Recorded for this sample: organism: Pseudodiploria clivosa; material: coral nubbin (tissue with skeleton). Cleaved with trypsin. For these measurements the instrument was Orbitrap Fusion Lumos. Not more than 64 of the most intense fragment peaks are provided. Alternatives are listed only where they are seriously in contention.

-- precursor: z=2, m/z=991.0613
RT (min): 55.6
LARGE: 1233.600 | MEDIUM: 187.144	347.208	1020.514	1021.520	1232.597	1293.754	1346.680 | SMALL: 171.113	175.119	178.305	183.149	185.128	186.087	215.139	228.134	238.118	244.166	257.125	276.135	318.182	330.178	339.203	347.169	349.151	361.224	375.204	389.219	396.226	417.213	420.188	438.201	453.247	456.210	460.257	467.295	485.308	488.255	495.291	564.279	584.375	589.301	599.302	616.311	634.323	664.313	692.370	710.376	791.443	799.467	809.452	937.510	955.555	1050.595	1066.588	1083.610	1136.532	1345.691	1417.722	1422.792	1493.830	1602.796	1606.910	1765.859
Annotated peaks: no ion series assigned
Proposed sequence: no peptide assigned